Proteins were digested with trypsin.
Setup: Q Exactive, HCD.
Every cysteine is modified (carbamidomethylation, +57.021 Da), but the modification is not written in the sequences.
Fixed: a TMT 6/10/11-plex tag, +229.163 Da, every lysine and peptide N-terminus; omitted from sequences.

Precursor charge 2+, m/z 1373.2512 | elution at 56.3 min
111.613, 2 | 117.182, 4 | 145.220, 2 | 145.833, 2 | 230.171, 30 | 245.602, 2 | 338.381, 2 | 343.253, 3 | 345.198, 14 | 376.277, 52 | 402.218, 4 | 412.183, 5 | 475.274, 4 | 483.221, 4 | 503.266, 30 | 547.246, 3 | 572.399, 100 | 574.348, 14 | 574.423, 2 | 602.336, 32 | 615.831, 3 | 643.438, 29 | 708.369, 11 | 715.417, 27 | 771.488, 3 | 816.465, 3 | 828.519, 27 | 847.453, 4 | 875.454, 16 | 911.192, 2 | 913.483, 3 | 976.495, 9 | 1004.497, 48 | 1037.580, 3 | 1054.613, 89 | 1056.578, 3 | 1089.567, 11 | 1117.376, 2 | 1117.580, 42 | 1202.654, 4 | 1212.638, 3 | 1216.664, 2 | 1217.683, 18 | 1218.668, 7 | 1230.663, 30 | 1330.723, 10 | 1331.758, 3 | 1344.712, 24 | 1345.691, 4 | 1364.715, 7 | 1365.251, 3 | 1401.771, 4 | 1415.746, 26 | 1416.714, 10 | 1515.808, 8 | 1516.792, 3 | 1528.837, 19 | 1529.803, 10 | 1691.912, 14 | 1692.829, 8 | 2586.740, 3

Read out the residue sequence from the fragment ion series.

The neutral mass calculated from the precursor m/z 1373.2512 and charge 2+ is 2744.488 Da.

y ions in order from the C-terminus, measured from water plus a proton (19.018):
y1 376.277: +357.259 = K(+229.16)
y3 572.399: +196.122 = tentatively P + V, order unknown
y4 643.438: +71.039 = A
y5 771.488: +128.050 = Q
y6 828.519: +57.031 = G
y8 1054.613: +226.094 = tentatively E + P, order unknown
y9 1217.683: +163.070 = Y
Remainder from the last y ion to MH+: 1527.81 = a gap that this step does not resolve

b series, reading in from the N-terminus, initial value a proton (1.007):
b1 345.198: +344.191 = D with the terminal +229.16
b2 402.218: +57.020 = G
b3 503.266: +101.048 = T
b4 602.336: +99.070 = V
b5 715.417: +113.081 = L/I
b6 875.454: +160.037 = C(+57.02)
b7 1004.497: +129.043 = E
b8 1117.580: +113.083 = L/I
b9 1230.663: +113.083 = L/I
b10 1344.712: +114.049 = N
b11 1415.746: +71.034 = A
b12 1528.837: +113.091 = L/I
b13 1691.912: +163.075 = Y

Together the steps give DGTVLCELLNALY<gap 226.094>GQA<gap 196.122>K, with each open stretch written as its mass. L = Leu or Ile.

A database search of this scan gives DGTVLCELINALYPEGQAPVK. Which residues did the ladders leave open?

226.094 Da is PE, whose residues add up to 226.095.
196.122 Da is PV, whose residues add up to 196.121.
Total: 2744.482 Da calculated, 2744.488 Da from the precursor.

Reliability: secure
Peak labels: [(230.171, "tag ion"), (345.198, "b1"), (376.277, "y1"), (402.218, "b2"), (412.183, "internal PEGQ"), (475.274, "a3"), (483.221, "internal PEGQA"), (503.266, "b3"), (572.399, "y3"), (602.336, "b4"), (643.438, "y4"), (715.417, "b5"), (771.488, "y5"), (828.519, "y6"), (847.453, "a6"), (875.454, "b6"), (976.495, "a7"), (1004.497, "b7"), (1037.580, "y8-NH3"), (1054.613, "y8"), (1117.580, "b8"), (1212.638, "b9-H2O"), (1217.683, "y9"), (1230.663, "b9"), (1344.712, "b10"), (1415.746, "b11"), (1528.837, "b12"), (1691.912, "b13")]